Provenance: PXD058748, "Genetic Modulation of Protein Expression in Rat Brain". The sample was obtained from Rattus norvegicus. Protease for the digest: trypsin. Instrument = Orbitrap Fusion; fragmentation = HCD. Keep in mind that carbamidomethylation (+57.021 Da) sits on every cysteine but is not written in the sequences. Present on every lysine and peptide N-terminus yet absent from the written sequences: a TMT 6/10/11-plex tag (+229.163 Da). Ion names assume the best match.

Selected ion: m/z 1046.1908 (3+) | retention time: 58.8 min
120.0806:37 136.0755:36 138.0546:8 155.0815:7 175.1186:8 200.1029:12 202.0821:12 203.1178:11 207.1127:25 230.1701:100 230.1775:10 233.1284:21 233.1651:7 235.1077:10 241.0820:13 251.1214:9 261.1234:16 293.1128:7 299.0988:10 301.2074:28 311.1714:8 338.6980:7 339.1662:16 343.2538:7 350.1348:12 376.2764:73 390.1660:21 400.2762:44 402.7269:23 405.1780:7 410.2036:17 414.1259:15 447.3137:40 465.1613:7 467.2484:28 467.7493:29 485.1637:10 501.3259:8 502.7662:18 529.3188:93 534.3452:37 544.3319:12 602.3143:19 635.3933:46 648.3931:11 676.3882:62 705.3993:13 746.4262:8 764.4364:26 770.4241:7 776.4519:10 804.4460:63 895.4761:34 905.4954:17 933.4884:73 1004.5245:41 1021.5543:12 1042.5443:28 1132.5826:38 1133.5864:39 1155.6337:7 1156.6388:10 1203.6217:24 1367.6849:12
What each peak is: 376.2764 (y1 +K), 447.3137 (y2 +A), 534.3452 (y3 +S), 635.3933 (y4 +T), 764.4364 (y5 +E), 895.4761 (y6 +M), 1042.5443 (y7 +F), 1155.6337 (y8 +L), 301.2074 (b1 +A), 400.2762 (b2 +V), 529.3188 (b3 +E), 676.3882 (b4 +F), 804.4460 (b5 +Q), 933.4884 (b6 +E), 1004.5245 (b7 +A), 1132.5826 (b8 +Q), 1203.6217 (b9 +A), 746.4262 (y5-H2O), 501.3259 (a3), 648.3931 (a4), 776.4519 (a5), 905.4954 (a6), 200.1029 (internal AQ), 202.0821 (internal NS), 207.1127 (internal AY-CO), 235.1077 (internal AY), 350.1348 (internal YAD), 405.1780 (internal EFQ), 465.1613 (internal YADD), 120.0806 (Imm-F), 136.0755 (Imm-Y), 230.1701 (intact tag), 1133.5864 (b8 isotope), 1156.6388 (y8 isotope)
Best candidate: AVEFQEAQAYADDNSLLFMETSAK 99%
Molecular formula: C133[13C]8H216N30[15N]2O46S
Mass error: +0.9 ppm
Matched intensity: 74%
Bonds covered: 17 of 23
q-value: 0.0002
Observed mass: 3135.551 Da
Order not fixed by the main ion series: Y10-L16